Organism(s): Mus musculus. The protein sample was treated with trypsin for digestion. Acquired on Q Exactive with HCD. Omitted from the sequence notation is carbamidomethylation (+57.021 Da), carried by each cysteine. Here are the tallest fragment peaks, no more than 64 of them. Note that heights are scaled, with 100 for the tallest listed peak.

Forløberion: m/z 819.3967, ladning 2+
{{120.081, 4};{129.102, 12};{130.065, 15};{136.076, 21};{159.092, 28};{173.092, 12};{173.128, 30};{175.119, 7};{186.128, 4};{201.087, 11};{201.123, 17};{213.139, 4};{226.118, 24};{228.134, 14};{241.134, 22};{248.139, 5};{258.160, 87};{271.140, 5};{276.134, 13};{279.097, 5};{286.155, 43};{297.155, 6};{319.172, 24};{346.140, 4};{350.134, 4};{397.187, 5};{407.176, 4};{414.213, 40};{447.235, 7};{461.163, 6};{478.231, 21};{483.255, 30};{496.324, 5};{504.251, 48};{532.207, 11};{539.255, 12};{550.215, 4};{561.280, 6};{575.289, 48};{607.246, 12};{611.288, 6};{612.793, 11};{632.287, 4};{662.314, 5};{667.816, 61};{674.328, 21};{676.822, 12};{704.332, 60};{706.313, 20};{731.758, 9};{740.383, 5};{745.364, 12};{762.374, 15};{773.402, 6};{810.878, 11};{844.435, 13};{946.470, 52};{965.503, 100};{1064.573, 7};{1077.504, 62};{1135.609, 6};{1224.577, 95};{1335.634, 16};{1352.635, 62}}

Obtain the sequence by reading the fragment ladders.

Precursor neutral mass is 1636.779 Da (m/z 819.3967, charge state 2+).

Take water plus a proton (19.018) as the start and read the y series from the C-terminus:
y1 175.119: +156.101 = R
y3 319.172: +144.053 = a gap that fits G + S (order open)
y4 447.235: +128.063 = Q
y5 504.251: +57.016 = G
y6 575.289: +71.038 = A
y7 704.332: +129.043 = E
y(n) 946.470: +242.138 = a gap that fits E + L/I, or K + N (order open)
y(n) 1077.504: +131.034 = M
y(n) 1224.577: +147.073 = F
y(n) 1352.635: +128.058 = Q
From the last y ion to the intact peptide (MH+): 285.15 = a gap that fits E + R, or V + W (order open)

b series, read from the N-terminus, beginning at a proton (1.007):
b2 286.155: +285.148 = a gap that fits E + R, or V + W (order open)
b3 414.213: +128.058 = Q
b4 561.280: +147.067 = F

Result: <gap 285.148>QFM<gap 242.138>EAGQ<gap 144.053>R, incomplete where a mass is shown.

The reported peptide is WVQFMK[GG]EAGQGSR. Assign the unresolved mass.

285.148 = WV (calculated 285.148)
242.138 = K[GG] (calculated 242.138)
144.053 = GS (calculated 144.053)
The peptide's calculated mass is 1636.778 Da.

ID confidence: 99%
Peak labels: [(1224.577, "y10"), (258.160, "a2"), (1352.635, "y11"), (1077.504, "y9"), (667.816, "y11-H2O++"), (704.332, "y7"), (946.470, "y8"), (504.251, "y5"), (575.289, "y6"), (286.155, "b2"), (414.213, "b3"), (159.092, "imm(W)"), (319.172, "y3"), (228.134, "int(VQ)"), (276.134, "int(QF)"), (539.255, "y9++"), (676.822, "y11++"), (173.092, "int(EA-CO)"), (612.793, "y10++"), (201.087, "int(EA)"), (810.878, "p-NH3++"), (175.119, "y1"), (447.235, "y4"), (561.280, "b4"), (248.139, "int(QF-CO)"), (397.187, "b3-NH3"), (407.176, "int(QFM)"), (120.081, "imm(F)")]